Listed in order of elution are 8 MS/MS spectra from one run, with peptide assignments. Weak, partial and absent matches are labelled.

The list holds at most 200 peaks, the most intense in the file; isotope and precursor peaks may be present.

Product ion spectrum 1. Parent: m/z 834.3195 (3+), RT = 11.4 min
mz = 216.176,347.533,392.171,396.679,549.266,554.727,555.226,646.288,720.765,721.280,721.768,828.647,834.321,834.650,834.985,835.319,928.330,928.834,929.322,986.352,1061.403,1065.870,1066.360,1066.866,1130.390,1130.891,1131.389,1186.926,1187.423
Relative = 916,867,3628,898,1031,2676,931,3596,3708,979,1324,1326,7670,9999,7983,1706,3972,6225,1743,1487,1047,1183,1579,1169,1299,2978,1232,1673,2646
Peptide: KLEC[Carbamidomethyl]N[Deamidated]GENDC[Carbamidomethyl]GDNSDERDC[Carbamidomethyl]GR
Assignment confidence: highly likely
Runners-up: -
Modified residues: carbamidomethylation on C4, deamidation on N5, carbamidomethylation on C10 and carbamidomethylation on C19 | Protein: Complement component C6 (C6, P13671) | Residues: 155-175 | Protein's organism: Homo sapiens
Ions assigned: 392.171 y3 | 396.679 y6++ | 554.727 y9++ | 555.226 y9++ iso1 | 646.288 b5 | 720.765 y12++ | 828.647 precursor-NH3+++ | 834.321 precursor+++ | 834.650 precursor+++ iso1 | 834.985 precursor+++ iso2 | 835.319 precursor+++ iso3 | 928.330 y16++ | 928.834 y16++ iso1 | 1061.403 b9 | 1065.870 y18++ | 1130.390 y19++ | 1130.891 y19++ iso1 | 1131.389 y19++ iso2 | 1186.926 y20++ | 1187.423 y20++ iso1

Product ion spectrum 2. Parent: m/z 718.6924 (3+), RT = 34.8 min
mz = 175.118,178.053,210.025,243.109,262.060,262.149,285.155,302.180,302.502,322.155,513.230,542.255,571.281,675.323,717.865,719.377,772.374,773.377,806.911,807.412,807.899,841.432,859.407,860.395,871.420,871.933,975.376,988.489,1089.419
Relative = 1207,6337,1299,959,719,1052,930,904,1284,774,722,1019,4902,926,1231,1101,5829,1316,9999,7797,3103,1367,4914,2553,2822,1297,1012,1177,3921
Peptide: LGNQEPGGQ[Deamidated]TALKSPPGVC[Carbamidomethyl]SR
Assignment confidence: about even
Runners-up: -
Ions assigned: 175.118 y1 | 243.109 int(NQ) | 262.149 y2 | 285.155 b3 | 513.230 int(PGGQ[Deamidated]TA) | 542.255 b5 | 675.323 y6 | 772.374 y7 | 773.377 y7 iso1 | 806.911 y16++ | 807.412 y16++ iso1 | 859.407 y8 | 871.420 y17++

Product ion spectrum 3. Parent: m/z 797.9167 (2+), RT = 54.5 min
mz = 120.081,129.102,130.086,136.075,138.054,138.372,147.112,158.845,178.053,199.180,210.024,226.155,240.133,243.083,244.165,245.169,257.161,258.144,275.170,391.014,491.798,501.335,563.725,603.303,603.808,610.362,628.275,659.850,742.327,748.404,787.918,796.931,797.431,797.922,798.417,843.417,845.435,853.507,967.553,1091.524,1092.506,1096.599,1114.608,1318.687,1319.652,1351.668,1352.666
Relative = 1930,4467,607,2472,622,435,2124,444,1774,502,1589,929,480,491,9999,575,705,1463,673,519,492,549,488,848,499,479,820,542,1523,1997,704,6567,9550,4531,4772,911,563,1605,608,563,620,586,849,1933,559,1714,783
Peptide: C[Pyro-carbamidomethyl]VQKENPLTQAVPK
Assignment confidence: about even
Runners-up: -
Ions assigned: 129.102 y1-H2O | 130.086 y1-NH3 | 147.112 y1 | 226.155 y2-H2O | 243.083 b2 | 244.165 y2 | 245.169 y2 iso1 | 628.275 b5 | 742.327 b6 | 853.507 y8 | 967.553 y9 | 1096.599 y10 | 1351.668 b12 | 1352.666 b12 iso1

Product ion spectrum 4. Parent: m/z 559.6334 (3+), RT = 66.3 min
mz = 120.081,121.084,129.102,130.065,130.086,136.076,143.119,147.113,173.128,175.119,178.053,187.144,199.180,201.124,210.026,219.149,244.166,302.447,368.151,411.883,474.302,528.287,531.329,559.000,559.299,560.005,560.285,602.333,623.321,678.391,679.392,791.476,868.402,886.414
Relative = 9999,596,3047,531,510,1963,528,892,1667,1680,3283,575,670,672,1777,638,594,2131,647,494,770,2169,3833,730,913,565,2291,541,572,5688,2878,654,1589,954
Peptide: KVEDPESTLFGSVIR
Assignment confidence: highly likely
Runners-up: -
Modified residues: none | Protein: Complement C1s subcomponent (C1S, P09871) | Residues: 369-383 | Protein's organism: Homo sapiens
Ions assigned: 120.081 imm F | 121.084 imm F iso1 | 175.119 y1 | 474.302 y4 | 531.329 y5 | 678.391 y6 | 679.392 y6 iso1 | 791.476 y7 | 868.402 b8-H2O | 886.414 b8

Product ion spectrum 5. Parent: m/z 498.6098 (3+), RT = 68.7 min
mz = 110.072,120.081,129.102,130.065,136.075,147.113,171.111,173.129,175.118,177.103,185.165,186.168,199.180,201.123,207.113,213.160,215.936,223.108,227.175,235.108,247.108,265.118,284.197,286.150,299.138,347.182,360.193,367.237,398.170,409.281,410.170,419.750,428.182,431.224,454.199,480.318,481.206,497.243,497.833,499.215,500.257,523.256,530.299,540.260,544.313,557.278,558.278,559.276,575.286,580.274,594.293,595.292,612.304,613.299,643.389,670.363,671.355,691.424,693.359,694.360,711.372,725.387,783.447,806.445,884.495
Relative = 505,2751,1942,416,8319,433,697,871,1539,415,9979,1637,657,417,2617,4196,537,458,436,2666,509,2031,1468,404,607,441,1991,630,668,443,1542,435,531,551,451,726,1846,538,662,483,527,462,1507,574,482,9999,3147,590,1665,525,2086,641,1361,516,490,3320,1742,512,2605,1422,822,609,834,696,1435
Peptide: LVAYYTLIGAS[Dehydrated]GQR
Assignment confidence: highly likely
Runners-up: -
Modified residues: dehydration on S11 | Protein: Complement C3 (C3, P01024) | Residues: 531-544 | Protein's organism: Homo sapiens
Ions assigned: 136.075 imm Y | 171.111 int(VA) | 175.118 y1 | 185.165 a2 | 186.168 a2 iso1 | 199.180 int(LI-CO) | 207.113 int(AY-CO) | 213.160 b2 | 227.175 int(LI) | 235.108 int(AY) | 247.108 int(YT-H2O) | 265.118 int(YT) | 284.197 b3 | 286.150 y2-NH3 | 398.170 int(AYY) | 410.170 int(YYT-H2O) | 428.182 int(YYT) | 499.215 int(AYYT) | 500.257 y5 | 557.278 y6 | 558.278 y6 iso1 | 670.363 y7 | 693.359 b6-H2O | 694.360 b6-H2O iso1 | 711.372 b6 | 783.447 y8 | 806.445 b7-H2O | 884.495 y9

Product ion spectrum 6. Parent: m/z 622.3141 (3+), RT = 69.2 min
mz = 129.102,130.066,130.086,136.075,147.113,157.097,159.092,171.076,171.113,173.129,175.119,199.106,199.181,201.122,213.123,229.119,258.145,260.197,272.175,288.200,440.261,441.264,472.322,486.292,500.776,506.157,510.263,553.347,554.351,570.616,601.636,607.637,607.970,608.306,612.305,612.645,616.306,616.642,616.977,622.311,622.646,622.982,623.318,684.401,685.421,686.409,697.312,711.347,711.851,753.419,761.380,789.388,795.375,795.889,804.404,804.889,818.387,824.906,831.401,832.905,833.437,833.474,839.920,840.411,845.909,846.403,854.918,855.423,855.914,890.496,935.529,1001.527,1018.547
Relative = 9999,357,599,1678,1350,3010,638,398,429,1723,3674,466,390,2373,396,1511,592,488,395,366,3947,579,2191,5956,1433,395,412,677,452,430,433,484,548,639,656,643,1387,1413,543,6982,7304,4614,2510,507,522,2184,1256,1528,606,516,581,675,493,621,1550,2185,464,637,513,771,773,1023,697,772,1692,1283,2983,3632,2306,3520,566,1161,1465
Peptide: GVTSVSQIFHSPDLAIR with a potassium ion in place of a proton (+37.956 Da) (unlocalised)
Assignment confidence: less likely
Runners-up: -
Ions assigned: 129.102 a2 | 157.097 b2 | 175.119 y1 | 258.145 b3 | 288.200 y2 | 472.322 y4 | 612.305 b12-NH3++ | 616.306 precursor-H2O+++ | 616.642 precursor-H2O+++ iso1 | 616.977 precursor-H2O+++ iso2 | 622.311 precursor+++ | 622.646 precursor+++ iso1 | 622.982 precursor+++ iso2 | 623.318 precursor+++ iso3 | 697.312 b13++ | 711.347 y12++ | 711.851 y12++ iso1 | 795.889 y14-NH3++ | 804.404 y14++ | 845.909 b16++ | 854.918 y15++ | 855.423 y15++ iso1

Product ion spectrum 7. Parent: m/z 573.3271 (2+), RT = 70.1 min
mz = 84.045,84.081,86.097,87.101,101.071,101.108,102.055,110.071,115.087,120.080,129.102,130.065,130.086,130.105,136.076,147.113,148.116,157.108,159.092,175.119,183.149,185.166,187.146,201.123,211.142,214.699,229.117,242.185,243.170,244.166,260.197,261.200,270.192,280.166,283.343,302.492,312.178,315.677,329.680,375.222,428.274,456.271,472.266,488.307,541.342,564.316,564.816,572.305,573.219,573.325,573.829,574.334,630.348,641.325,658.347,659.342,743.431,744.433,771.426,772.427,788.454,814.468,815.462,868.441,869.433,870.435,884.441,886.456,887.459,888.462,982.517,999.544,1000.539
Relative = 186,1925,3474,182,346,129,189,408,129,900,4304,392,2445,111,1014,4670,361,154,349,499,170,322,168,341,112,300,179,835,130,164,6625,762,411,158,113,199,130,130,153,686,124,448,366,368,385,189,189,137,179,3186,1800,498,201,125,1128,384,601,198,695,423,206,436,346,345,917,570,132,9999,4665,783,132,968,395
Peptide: RLWW[Oxidation]LDLK
Assignment confidence: about even
Runners-up: RLW[Oxidation]WLDLK [less likely]
Same sequence; the site is what is uncertain.
Ions assigned for the first candidate: 84.081 imm K-NH3 | 86.097 imm L/I | 87.101 imm L/I iso1 | 101.108 imm K | 129.102 y1-H2O | 130.086 y1-NH3 | 130.105 y1-H2O iso1 | 147.113 y1 | 148.116 y1 iso1 | 159.092 imm W | 201.123 int(LD-CO) | 229.117 int(LD) | 242.185 y2-H2O | 243.170 y2-NH3 | 260.197 y2 | 261.200 y2 iso1 | 270.192 b2 | 329.680 b4++ | 375.222 y3 | 428.274 a3 | 456.271 b3 | 488.307 y4 | 564.316 precursor-H2O++ | 564.816 precursor-H2O++ iso1 | 573.325 precursor++ | 573.829 precursor++ iso1 | 574.334 precursor++ iso2 | 630.348 a4 | 641.325 b4-NH3 | 658.347 b4 | 743.431 a5 | 744.433 a5 iso1 | 771.426 b5 | 772.427 b5 iso1 | 868.441 b6-H2O | 869.433 b6-NH3 | 870.435 b6-NH3 iso1 | 886.456 b6 | 887.459 b6 iso1 | 888.462 b6 iso2 | 982.517 b7-NH3 | 999.544 b7

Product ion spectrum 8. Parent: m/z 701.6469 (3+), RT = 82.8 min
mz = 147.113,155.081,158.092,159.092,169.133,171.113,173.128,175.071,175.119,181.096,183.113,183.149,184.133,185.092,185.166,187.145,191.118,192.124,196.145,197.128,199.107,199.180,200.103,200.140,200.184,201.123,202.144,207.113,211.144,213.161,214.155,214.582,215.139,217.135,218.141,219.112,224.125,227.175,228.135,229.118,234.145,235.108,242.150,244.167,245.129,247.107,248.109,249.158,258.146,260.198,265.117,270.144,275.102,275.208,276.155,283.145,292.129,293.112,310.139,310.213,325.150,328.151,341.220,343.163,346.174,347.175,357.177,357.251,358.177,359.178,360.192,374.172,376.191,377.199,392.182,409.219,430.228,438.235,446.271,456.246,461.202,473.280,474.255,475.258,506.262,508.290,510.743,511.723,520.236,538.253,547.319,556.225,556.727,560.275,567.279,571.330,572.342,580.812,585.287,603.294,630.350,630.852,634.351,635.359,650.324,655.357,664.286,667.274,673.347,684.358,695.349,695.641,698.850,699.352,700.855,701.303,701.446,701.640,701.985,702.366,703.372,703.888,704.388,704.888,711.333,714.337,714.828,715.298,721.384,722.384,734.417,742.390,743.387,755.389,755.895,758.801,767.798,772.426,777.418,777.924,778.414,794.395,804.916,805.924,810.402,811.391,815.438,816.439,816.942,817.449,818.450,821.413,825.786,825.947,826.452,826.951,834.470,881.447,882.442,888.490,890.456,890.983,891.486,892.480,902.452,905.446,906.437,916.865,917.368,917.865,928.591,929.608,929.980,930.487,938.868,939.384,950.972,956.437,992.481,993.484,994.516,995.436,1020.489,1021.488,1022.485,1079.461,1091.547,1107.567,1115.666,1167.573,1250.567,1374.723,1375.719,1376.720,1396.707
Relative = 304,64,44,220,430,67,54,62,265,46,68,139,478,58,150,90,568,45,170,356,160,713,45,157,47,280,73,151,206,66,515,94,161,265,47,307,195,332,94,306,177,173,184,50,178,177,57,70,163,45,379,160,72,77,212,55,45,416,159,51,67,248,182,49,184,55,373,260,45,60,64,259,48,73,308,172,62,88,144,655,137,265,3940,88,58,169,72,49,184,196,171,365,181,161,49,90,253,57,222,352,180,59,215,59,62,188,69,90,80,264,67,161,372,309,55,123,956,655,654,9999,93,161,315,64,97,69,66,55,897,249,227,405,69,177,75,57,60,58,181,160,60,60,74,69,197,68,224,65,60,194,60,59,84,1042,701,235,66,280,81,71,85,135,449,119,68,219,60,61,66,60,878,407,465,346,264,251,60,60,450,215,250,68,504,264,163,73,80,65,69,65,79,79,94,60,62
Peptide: LLNLDGTC[Carbamidomethyl]ADSYSFVFSR with a potassium ion in place of a proton (+37.956 Da) (unlocalised)
Assignment confidence: about even
Runners-up: -
Ions assigned: 158.092 y1-NH3 | 175.119 y1 | 199.180 a2 | 200.184 a2 iso1 | 227.175 b2 | 341.220 b3 | 409.219 y3 | 508.290 y4 | 655.357 y5 | 695.641 precursor-H2O+++ | 742.390 y6 | 743.387 y6 iso1 | 758.801 y13-H2O++ | 767.798 y13++ | 905.446 y7 | 938.868 y16++ | 992.481 y8 | 993.484 y8 iso1 | 995.436 y17++

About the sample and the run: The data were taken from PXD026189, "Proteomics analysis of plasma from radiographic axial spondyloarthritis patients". Source organism: Homo sapiens. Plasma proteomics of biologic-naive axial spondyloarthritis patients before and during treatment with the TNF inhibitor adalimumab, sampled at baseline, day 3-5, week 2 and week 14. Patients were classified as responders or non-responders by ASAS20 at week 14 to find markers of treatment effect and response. The proteins had been digested by trypsin. Run on Q Exactive HF.